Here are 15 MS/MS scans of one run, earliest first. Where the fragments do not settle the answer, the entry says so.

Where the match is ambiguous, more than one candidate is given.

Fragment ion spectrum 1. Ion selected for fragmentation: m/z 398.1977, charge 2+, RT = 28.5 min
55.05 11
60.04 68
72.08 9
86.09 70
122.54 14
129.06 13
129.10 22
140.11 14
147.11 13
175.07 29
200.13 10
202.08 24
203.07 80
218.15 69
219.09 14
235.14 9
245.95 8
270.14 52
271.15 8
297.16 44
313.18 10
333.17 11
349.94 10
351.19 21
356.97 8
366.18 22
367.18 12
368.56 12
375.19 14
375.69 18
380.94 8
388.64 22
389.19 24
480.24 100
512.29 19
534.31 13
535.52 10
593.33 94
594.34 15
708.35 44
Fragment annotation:
60.04 → a1
86.09 → immonium L/I
147.11 → y1
175.07 → a2
203.07 → b2
218.15 → y2
297.16 → y5^2+
333.17 → y3
389.19 → precursor-18^2+
480.24 → y4
593.33 → y5
708.35 → y6
First choice: SS(fo)IFDAK, 70% or (fo)-SSIFDAK, 10% or S(fo)SIFDAK, 10%
Precursor neutral mass: 794.381 Da

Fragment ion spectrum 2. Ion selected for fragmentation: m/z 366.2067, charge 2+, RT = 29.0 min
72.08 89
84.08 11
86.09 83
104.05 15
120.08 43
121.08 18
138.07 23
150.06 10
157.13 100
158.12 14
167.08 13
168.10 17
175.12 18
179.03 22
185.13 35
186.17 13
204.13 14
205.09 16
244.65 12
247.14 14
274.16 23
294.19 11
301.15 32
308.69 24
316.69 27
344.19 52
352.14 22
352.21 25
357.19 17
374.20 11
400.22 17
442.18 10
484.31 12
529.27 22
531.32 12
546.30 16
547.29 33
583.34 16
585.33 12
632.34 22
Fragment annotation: nothing assigned
First choice: no reliable match
Precursor neutral mass: 730.399 Da

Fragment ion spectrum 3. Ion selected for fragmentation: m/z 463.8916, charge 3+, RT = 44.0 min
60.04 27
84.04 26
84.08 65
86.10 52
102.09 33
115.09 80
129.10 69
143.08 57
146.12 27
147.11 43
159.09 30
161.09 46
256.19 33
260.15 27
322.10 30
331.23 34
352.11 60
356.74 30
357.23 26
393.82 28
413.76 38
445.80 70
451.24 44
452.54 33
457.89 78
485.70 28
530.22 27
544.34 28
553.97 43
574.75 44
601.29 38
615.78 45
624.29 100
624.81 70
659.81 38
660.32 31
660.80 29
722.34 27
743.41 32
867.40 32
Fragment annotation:
84.04 → immonium E-18
86.10 → immonium L/I
115.09 → a2
129.10 → y1-18
143.08 → b2
147.11 → y1
331.23 → y3
457.89 → precursor-18^3+
530.22 → b9^2+
615.78 → y10-17^2+
624.29 → y10^2+
659.81 → y11^2+
First choice: AATYEEIKDAIK with a calcium ion in place of two protons (+37.947 Da) (unlocalised), 35%
Precursor neutral mass: 1388.653 Da

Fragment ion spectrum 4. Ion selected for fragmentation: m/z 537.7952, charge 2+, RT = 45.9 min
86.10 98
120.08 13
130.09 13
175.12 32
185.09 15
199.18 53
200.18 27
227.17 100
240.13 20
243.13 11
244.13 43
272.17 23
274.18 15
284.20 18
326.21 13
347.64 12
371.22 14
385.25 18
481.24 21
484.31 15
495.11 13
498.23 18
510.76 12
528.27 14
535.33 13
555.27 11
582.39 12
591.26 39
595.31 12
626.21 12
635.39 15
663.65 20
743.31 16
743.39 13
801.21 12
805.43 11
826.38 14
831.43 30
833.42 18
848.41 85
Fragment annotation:
86.10 → immonium L/I
175.12 → y1
199.18 → a2
227.17 → b2
274.18 → y2
284.20 → b3
371.22 → b4
481.24 → y9^2+
484.31 → b5
591.26 → y5
848.41 → y8
First choice: LLGSLSDDVR, 75%
Precursor neutral mass: 1073.576 Da

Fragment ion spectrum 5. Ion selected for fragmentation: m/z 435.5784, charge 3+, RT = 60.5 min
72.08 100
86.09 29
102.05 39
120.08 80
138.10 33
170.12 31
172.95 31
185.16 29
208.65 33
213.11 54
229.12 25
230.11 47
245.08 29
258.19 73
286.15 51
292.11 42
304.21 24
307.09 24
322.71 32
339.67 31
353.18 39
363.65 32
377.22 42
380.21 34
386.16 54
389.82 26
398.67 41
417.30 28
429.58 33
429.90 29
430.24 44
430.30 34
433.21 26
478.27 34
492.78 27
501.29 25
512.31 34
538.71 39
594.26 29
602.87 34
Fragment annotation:
72.08 → immonium V
86.09 → immonium L/I
120.08 → immonium F
258.19 → y4^2+
286.15 → b2-18
322.71 → y5^2+
380.21 → y6^2+
429.58 → precursor-18^3+
429.90 → precursor-17^3+
430.24 → precursor-17^3+ isotope
433.21 → b3
492.78 → y8-17^2+
501.29 → y8^2+
First choice: (fo)-FKEIDEVIKR, 65% or FK(fo)EIDEVIKR, 5%
Precursor neutral mass: 1303.713 Da

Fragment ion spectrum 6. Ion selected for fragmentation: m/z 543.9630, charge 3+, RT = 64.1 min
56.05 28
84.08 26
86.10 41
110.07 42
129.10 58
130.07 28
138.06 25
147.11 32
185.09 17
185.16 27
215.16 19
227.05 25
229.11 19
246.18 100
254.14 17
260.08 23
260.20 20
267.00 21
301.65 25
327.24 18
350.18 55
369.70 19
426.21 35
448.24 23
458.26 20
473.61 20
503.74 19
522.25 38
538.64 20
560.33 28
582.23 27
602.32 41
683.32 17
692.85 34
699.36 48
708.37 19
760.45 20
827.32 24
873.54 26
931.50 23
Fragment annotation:
86.10 → immonium L/I
110.07 → immonium H
129.10 → y1-18
147.11 → y1
246.18 → y2
350.18 → y7^2+
426.21 → b3
602.32 → y6
692.85 → b12^2+
699.36 → y7
931.50 → b7
First choice: (fo)-FIHLTYKPPSGDVK, 30%
Precursor neutral mass: 1628.867 Da

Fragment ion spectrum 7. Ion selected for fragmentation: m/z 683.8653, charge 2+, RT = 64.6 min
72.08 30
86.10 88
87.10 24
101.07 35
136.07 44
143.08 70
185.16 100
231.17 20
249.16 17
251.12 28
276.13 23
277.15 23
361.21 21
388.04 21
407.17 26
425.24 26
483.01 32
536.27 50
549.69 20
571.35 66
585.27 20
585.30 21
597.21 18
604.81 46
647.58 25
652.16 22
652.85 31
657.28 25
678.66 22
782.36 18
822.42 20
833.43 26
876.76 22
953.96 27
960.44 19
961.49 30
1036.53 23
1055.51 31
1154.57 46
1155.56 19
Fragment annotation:
72.08 → immonium V
86.10 → immonium L/I
185.16 → a2
1036.53 → b9
1055.51 → y9
1154.57 → y10
First choice: LVVEDFTPLPSK + a sodium ion in place of a proton (+21.982 Da) (site open), 35%
Precursor neutral mass: 1365.716 Da

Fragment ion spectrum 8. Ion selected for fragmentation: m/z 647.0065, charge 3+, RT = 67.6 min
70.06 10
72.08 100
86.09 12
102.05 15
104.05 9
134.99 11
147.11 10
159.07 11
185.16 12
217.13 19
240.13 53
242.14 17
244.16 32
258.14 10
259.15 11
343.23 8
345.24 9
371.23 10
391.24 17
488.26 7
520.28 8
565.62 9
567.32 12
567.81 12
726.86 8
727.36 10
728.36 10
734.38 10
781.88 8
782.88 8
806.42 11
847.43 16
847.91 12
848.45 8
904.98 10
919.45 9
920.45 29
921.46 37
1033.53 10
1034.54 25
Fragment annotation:
72.08 → immonium V
86.09 → immonium L/I
104.05 → immonium M
217.13 → a2
391.24 → internal VYK
726.86 → y11^2+
727.36 → y11^2+ isotope
781.88 → y12-18^2+
847.43 → y13^2+
First choice: MLLQLEQEC(cam)LDVYKR as its M+1 isotope, 40%
Precursor neutral mass: 1937.998 Da (M+1 peak)

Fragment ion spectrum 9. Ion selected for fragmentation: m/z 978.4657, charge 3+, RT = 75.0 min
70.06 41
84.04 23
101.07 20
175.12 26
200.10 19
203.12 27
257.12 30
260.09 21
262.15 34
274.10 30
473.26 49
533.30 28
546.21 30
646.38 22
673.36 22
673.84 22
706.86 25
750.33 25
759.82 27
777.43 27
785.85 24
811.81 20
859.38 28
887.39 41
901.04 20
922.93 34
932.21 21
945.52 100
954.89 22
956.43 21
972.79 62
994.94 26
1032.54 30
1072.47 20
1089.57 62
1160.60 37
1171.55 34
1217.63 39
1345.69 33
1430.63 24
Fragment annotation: nothing assigned
First choice: no reliable match
Precursor neutral mass: 2932.375 Da

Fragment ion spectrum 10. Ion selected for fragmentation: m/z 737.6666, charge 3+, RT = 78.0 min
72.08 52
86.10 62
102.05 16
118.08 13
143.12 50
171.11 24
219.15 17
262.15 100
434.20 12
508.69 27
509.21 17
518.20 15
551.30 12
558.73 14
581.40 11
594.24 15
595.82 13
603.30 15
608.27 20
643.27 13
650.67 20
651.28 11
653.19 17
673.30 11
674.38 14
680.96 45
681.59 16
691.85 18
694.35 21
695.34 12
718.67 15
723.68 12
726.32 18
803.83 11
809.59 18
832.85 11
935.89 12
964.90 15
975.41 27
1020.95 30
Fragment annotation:
72.08 → immonium V
86.10 → immonium L/I
102.05 → immonium E
143.12 → a2
171.11 → b2
262.15 → y2
434.20 → y4
680.96 → y18^3+
694.35 → y6
803.83 → y14^2+
935.89 → y16^2+
1020.95 → y18^2+
First choice: GILGYTEEDVVSTDFIGDSR with a calcium ion in place of two protons (+37.947 Da) (unlocalised), 40%
Precursor neutral mass: 2209.978 Da

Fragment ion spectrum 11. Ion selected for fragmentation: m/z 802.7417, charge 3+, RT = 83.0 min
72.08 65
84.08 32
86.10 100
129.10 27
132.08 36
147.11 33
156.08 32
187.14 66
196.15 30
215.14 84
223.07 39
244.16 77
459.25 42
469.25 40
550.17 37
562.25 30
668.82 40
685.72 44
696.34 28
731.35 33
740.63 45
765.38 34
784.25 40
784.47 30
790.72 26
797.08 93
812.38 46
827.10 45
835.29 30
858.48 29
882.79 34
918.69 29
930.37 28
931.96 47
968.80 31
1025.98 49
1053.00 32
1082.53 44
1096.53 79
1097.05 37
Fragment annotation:
72.08 → immonium V
84.08 → immonium K-17
86.10 → immonium L/I
147.11 → y1
187.14 → a2
215.14 → b2
244.16 → y2
459.25 → y4
469.25 → y8^2+
731.35 → y20^3+
784.47 → y7
797.08 → precursor-17^3+
931.96 → y17^2+
1053.00 → y19^2+
1096.53 → y20^2+
First choice: LTSEIGEQVQIVGDDLLVTNPK + a calcium ion in place of two protons (+37.947 Da) (site open), 40%
Precursor neutral mass: 2405.203 Da

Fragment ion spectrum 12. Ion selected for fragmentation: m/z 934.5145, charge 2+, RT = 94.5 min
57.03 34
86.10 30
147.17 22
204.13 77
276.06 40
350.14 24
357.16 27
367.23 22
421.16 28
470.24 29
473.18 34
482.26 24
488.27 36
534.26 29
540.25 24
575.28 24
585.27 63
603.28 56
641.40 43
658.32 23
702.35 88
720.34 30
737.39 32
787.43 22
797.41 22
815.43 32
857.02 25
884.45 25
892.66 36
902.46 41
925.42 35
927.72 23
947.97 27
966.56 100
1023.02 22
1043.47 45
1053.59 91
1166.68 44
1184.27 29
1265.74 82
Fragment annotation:
86.10 → immonium L/I
204.13 → y2
276.06 → b3
585.27 → b6-18
603.28 → b6
641.40 → y6
702.35 → b7
797.41 → b8-18
815.43 → b8
884.45 → b9-18
902.46 → b9
966.56 → y9
1053.59 → y10
1166.68 → y11
1265.74 → y12
First choice: DCGLTIVLSPEVPNLIGK, 90%
Mods: none
Intensity explained: 54%
Precursor neutral mass: 1867.014 Da

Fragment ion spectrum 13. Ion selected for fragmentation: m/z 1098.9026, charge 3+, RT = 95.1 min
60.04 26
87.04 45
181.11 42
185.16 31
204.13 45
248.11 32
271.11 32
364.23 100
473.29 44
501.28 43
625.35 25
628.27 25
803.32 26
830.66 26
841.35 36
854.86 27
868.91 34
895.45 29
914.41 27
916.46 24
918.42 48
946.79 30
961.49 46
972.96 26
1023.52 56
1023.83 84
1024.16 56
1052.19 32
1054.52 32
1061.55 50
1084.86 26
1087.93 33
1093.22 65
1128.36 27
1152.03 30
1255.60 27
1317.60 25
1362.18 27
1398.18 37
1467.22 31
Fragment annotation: nothing assigned
First choice: no confident match
Precursor neutral mass: 3293.686 Da

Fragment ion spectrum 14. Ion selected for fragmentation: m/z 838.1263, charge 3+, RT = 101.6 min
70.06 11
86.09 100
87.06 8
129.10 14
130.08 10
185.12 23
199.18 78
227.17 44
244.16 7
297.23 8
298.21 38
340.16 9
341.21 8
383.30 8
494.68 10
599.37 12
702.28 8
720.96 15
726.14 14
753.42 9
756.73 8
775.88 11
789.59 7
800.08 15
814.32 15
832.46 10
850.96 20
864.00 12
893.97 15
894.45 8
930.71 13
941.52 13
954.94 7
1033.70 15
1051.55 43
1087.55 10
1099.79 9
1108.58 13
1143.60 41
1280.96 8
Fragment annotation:
70.06 → immonium P
86.09 → immonium L/I
87.06 → immonium N
129.10 → y1-18
199.18 → a2
227.17 → b2
298.21 → b3
599.37 → y5
832.46 → precursor-17^3+
893.97 → y17^2+
941.52 → b10
1051.55 → y20^2+
1143.60 → y22^2+
First choice: IIAISDISGAINNPNGIDIPELLK, carrying a sodium ion in place of a proton (+21.982 Da) at an undetermined site, 40%
Precursor neutral mass: 2511.357 Da

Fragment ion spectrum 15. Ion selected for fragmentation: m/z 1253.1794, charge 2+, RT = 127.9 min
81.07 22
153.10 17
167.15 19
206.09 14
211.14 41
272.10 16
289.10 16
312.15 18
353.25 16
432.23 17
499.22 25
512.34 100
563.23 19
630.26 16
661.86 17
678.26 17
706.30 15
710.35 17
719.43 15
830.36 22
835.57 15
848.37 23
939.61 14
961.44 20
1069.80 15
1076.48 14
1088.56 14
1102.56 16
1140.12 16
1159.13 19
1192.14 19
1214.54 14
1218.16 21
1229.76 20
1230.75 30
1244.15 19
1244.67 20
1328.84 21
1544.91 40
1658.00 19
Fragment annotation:
211.14 → internal PL
512.34 → y5
563.23 → b6
678.26 → b7
830.36 → b9-18
835.57 → y8
848.37 → b9
961.44 → b10
1076.48 → b11
1102.56 → b22^2+
1159.13 → b23^2+
1229.76 → y12
1244.15 → precursor-18^2+
1244.67 → precursor-17^2+
1328.84 → y13
1544.91 → y15
1658.00 → y16
First choice: AAMGTMDGIIDTVSAVHPLLPLIGL, 90%
Mods: none
Intensity explained: 53%
Precursor neutral mass: 2504.344 Da
Specificity: one end was not made by the enzyme

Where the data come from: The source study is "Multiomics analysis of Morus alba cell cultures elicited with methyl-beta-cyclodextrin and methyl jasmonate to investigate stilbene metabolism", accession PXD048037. Organism of origin: Morus alba. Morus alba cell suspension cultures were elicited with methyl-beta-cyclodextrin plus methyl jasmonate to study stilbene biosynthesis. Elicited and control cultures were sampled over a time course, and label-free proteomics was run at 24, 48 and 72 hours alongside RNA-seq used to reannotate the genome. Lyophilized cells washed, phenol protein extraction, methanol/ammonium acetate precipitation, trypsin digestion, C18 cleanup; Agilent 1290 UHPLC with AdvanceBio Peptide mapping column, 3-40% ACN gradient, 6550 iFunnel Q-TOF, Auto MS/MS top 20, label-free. Sample details: material: suspension culture cells; extract: total protein, phenol extraction, tryptic digest; time: 72 h. Proteins were cut into peptides with trypsin. The instrument was 6550 iFunnel Q-TOF LC/MS, and the fragmentation method was CID.